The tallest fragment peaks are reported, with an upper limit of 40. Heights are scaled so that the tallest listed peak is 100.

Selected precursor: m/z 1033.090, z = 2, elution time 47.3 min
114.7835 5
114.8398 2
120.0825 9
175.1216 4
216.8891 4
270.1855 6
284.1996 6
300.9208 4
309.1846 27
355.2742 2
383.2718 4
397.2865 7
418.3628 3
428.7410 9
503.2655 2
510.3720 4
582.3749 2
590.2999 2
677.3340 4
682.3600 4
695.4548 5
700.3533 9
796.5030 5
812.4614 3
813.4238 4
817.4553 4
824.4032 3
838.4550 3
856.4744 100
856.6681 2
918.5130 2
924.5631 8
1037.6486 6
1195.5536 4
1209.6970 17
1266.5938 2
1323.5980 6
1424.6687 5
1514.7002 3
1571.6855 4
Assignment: AVIIIGGATGAIGDPRPTTER
How sure: strong, 90%
PTMs: none
Calculated mass: 2064.1328 Da
Backbone bonds with an ion: 9 of 20
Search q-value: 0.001
Precursor neutral mass: 2064.165 Da
Residues the ladder does not order: A1-I3, G6-A8, G10-A11, G13-D14, P15-E20
Ion assignments:
y1: 175.1216
b3: 284.1996
b4: 397.2865
b5: 510.3720
int. PRPTTE: 682.3600
b8: 695.4548
b9: 796.5030
y7: 856.4744
b11: 924.5631
b12: 1037.6486
b14: 1209.6970
Apparently also in the isolation window: IGVIIM(+15.99)TGAGDQAFSSGGNQK (2+), giving b3 270.1855, b4 383.2718, y5 503.2655, y6 590.2999, y7 677.3340, y8 824.4032, y12 1195.5536, y13 1266.5938, y16 1571.6855

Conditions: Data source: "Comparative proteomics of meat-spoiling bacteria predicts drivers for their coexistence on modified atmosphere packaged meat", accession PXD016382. Experimental condition: material: bacterial cells; medium: meat simulation medium; time: exponential growth phase. The digestion used trypsin. The instrument was Q Exactive HF-X, and the fragmentation method was HCD.